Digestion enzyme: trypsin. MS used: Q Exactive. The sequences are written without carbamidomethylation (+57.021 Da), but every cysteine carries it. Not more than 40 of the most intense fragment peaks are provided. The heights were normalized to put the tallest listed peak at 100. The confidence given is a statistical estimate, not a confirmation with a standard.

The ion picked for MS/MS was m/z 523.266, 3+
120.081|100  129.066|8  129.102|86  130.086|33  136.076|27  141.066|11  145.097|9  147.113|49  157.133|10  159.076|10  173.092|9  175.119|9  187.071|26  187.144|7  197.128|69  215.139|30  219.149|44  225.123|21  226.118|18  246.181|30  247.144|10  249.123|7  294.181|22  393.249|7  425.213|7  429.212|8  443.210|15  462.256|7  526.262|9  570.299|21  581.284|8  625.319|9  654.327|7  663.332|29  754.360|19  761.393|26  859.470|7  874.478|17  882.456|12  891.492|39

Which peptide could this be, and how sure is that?
#1 ELGESGLKEYSEVK, 99%

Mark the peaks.
129.102 y(1)-H2O+ | 130.086 y(1)-NH3+ | 136.076 imm. Y | 147.113 y(1)+ | 215.139 a(2)+ | 225.123 b(2)-H2O+ | 246.181 y(2)+ | 462.256 y(4)+ | 570.299 y(10)++ | 625.319 y(5)+ | 654.327 y(12)-H2O++ | 663.332 y(12)++ | 754.360 y(6)+ | 882.456 y(7)+

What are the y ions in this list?
y1, y2, y4, y5, y6, y7, y10 and y12.

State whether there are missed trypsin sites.
1, namely after K8.

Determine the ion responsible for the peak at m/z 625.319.
Assignment for m/z 625.319: y(5)+, i.e. the last 5 residues (YSEVK), charge 1+.